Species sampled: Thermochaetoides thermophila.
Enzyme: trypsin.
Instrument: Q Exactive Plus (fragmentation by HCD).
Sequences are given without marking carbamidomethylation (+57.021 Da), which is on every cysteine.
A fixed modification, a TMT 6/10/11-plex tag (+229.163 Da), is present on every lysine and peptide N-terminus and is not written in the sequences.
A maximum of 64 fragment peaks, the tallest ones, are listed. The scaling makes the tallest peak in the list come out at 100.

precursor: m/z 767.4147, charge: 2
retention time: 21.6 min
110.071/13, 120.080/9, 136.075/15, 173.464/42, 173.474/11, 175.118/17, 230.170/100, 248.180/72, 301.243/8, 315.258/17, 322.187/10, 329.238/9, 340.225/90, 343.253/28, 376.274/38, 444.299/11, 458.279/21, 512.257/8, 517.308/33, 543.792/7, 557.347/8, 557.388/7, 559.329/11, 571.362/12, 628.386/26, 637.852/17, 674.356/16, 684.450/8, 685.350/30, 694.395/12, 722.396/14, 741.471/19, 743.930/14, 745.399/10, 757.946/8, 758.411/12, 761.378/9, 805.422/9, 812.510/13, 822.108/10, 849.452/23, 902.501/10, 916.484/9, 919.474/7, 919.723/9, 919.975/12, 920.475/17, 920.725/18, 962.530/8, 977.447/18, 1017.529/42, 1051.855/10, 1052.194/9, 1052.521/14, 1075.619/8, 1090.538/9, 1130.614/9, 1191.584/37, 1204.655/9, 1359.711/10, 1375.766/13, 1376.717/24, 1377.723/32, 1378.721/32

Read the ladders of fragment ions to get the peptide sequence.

Charge 2+ and m/z 767.4147 put the neutral mass of the precursor at 1532.815 Da.

y fragments, read from the C-terminus, starting with one water and one proton (19.018):
y1 175.118: +156.100 = R
y ion 517.308: +342.190 = a gap (could be R + W, in either order)
y ion 761.378: +244.070 = a gap (could be D + E, or M(+15.99) + P, in either order)
y ion 977.447: +216.069 = a gap (could be D + T, or E + S, in either order)
y ion 1090.538: +113.091 = L/I
y ion 1191.584: +101.046 = T
Step from the last y ion to MH+: 342.24 = L/I with the terminal +229.16

Beginning at a proton (1.007), read the b ions from the N-terminus:
b1 343.253: +342.246 = L/I with the terminal +229.16
b2 444.299: +101.046 = T
b3 557.388: +113.089 = L/I
b ion 902.501: +345.113 = an unread stretch
b ion 1017.529: +115.028 = D
b ion 1130.614: +113.085 = L/I
b ion 1359.711: +229.097 = a gap (could be Q + T, in either order)
From the last b ion up to MH+ less water: 156.10 = R

b 902.501 plus y 761.378 differs from the neutral mass plus two protons by 129.05 = E

What the steps support is LTL[gap 216.069]EDL[gap 229.097]R; they leave the rest open. L = Leu or Ile.

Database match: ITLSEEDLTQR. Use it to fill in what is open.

SE weighs 216.075, for the gap of 216.069.
TQ weighs 229.106, for the gap of 229.097.
Total: 1532.825 Da calculated, 1532.815 Da from the precursor.

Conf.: 0.99
Fragment ions: 175.118 is y1; 517.308 is y4; 761.378 is y6; 977.447 is y8; 1090.538 is y9; 1191.584 is y10; 343.253 is b1; 444.299 is b2; 557.388 is b3; 902.501 is b6; 1017.529 is b7; 1130.614 is b8; 1359.711 is b10; 315.258 is a1; 758.411 is prec-H2O 2+; 230.170 is tag ion
Probably mixed in: VELIGEEGTK/2 at m/z 766.95, with 376.274 is y1; 458.279 is b2; 571.362 is b3; 684.450 is b4; 741.471 is b5; 849.452 is y6; 962.530 is y7; 1075.619 is y8; 1204.655 is y9